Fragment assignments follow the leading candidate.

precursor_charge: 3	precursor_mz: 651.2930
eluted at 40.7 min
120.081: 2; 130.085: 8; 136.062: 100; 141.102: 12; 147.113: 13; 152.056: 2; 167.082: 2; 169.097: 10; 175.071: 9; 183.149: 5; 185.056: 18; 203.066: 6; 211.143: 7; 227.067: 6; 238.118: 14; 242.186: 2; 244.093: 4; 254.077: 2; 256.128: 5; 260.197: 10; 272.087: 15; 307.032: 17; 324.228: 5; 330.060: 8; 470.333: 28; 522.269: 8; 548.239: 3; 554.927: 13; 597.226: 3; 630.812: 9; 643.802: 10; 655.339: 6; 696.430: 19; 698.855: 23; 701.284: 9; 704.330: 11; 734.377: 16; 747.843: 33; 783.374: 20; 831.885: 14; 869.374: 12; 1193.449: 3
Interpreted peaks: 147.113 [y1 +K], 260.197 [y2 +L], 470.333 [y4 +PL], 696.430 [y6 +PE], 704.330 [y12^2], 747.843 [y13^2 +S], 831.885 [y15^2 +PA], 554.927 [y15^3], 203.066 [b2 +DS], 130.085 [y1-NH3], 242.186 [y2-H2O], 655.339 [y12-H3PO4^2], 698.855 [y13-H3PO4^2], 734.377 [y14-H3PO4^2], 185.056 [b2-H2O], 272.087 [b3-H2O], 175.071 [a2], 141.102 [int. PA-CO], 169.097 [int. PA], 183.149 [int. PL-CO], 211.143 [int. PL], 238.118 [int. SPA-H2O], 256.128 [int. SPA], 324.228 [int. PLL]
Leading candidate: DSSPASGTDRDS[Phospho]PEPLLK
ID confidence: 0.85
Could also be: DSSPASGT[Phospho]DRDSPEPLLK (0.15)
Theoretical neutral mass: 1950.8572 Da; Matched intensity: 58%; Bonds covered: 8 of 17; Source protein: Homeobox protein HMX3 (HMX3, A6NHT5); Species: Homo sapiens

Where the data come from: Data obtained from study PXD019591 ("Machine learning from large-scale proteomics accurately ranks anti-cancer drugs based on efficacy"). The sample was sourced from Homo sapiens. The sample: material: cancer cell line. Digestion protease: trypsin. The data come from Q Exactive Plus.